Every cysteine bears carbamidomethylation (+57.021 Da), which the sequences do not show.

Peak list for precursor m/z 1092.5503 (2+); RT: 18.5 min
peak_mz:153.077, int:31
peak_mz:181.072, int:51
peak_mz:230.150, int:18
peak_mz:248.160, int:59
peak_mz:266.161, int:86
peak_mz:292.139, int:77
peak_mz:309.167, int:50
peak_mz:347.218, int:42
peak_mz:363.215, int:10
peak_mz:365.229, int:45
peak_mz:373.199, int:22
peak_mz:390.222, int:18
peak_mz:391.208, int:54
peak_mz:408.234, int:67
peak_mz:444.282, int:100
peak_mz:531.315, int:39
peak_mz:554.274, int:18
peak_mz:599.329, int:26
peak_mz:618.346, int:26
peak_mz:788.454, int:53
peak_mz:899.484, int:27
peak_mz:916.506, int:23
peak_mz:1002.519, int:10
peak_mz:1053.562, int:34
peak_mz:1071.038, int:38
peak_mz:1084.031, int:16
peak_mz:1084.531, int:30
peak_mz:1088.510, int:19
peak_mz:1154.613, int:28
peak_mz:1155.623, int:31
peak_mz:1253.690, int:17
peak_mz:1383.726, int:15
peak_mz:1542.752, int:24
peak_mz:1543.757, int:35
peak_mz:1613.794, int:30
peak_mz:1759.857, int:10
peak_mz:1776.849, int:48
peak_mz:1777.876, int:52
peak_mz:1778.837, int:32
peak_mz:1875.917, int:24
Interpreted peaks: 444.282 -> y4, 292.139 -> b2-NH3, 408.234 -> b3, 248.160 -> y2, 391.208 -> b3-NH3, 788.454 -> y8, 181.072 -> b1, 309.167 -> b2, 1776.849 -> y16, 531.315 -> y5, 1543.757 -> y14+i, 1053.562 -> y10, 1155.623 -> y11+i, 153.077 -> a1, 1613.794 -> y15, 1084.531 -> p-NH3²⁺+i, 1154.613 -> y11, 899.484 -> y9-NH3, 618.346 -> y6, 1875.917 -> y17, 1542.752 -> y14, 916.506 -> y9, 390.222 -> b3-H2O, 554.274 -> b4-NH3, 230.150 -> y2-H2O, 1253.690 -> y12, 1084.031 -> p-NH3²⁺, 1002.519 -> y18²⁺, 1759.857 -> y16-NH3
Potential peptides: {"[Carbamyl]-HKVYACEVTHQGLSSPVTK": 0.99}
Modified residues: carbamylation on the N-terminus
Molecular formula: C94H150N28O30S
Theoretical neutral mass: 2183.0793 Da
Precursor error: +3.1 ppm
Bonds covered: 14 of 18
Neutral mass: 2183.086 Da

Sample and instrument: The sample analysed here came from Homo sapiens. The sample: material: lung tissue; clinical group: adjacent non-tumor lung; method: label-free LC-MS/MS, Q Exactive, basic reversed-phase fractionation; fraction: bRPLC fraction 06. Proteolysis was carried out with trypsin. Frag. method: HCD.